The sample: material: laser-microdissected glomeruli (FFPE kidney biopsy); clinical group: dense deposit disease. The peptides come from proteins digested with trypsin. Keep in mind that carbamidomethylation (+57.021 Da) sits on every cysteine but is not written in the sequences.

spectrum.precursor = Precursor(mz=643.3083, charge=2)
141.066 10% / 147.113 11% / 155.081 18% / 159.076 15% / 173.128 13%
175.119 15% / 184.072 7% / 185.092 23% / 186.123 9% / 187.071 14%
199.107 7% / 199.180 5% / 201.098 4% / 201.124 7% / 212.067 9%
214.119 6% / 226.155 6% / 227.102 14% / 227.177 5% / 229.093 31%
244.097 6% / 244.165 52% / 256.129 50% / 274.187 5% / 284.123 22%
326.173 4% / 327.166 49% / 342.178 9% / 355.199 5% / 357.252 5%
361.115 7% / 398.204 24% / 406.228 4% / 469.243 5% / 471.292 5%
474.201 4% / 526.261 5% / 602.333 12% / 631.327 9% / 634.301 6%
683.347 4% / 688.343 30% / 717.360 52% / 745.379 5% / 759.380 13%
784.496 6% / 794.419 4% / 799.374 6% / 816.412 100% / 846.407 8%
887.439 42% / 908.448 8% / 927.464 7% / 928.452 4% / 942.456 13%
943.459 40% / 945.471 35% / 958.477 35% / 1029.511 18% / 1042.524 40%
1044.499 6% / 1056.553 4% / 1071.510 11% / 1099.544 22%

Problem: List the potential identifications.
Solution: GEGPEVDMNLPK (prob. 99%)

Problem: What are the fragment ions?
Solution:
y1 147.113
a2 159.076
b2 187.071
y2-H2O 226.155
y2 244.165
int. EGP 284.123
int. PEV 326.173
y3 357.252
int. DMN 361.115
y4 471.292
int. DMNL 474.201
y5 602.333
p-H2O(2+) 634.301
y6 717.360
y8-H2O 927.464
y8-NH3 928.452
y8 945.471
y9 1042.524
y10 1099.544